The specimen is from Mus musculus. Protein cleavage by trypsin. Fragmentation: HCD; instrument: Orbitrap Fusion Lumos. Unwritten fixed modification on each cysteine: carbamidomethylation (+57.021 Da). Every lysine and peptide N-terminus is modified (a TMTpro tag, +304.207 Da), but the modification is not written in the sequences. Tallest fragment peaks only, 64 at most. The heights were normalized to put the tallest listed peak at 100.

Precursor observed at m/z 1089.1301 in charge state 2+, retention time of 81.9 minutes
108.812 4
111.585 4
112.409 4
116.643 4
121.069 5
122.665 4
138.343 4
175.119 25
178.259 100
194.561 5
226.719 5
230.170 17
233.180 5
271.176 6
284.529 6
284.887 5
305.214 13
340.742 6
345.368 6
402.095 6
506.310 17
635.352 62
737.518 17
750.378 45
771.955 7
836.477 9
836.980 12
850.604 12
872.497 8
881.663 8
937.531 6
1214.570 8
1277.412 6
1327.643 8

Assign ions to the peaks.
y1 +R (175.119); y4 +AFI (506.310); y5 +E (635.352); y6 +D (750.378); y10 (1214.570); y11 +L (1327.643); b1 +K (737.518); b2 +L (850.604); b8++ (771.955); b9++ +E (836.477); y2-NH3 (271.176); whole tag (305.214); b9++ 13C (836.980)

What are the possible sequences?
KLLSYVDDEAFIR (0.99)

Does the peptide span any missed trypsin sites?
1 skipped, after K1.

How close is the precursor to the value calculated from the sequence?
The calculated value is m/z 1089.1267, and the resulting error is +3.1 ppm.

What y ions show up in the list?
y1, y4, y5, y6, y10 and y11.

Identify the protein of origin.
Glycogen phosphorylase, muscle form (Pygm, Q9WUB3), residues 521 to 533; it is shared, with other genes numbering 1.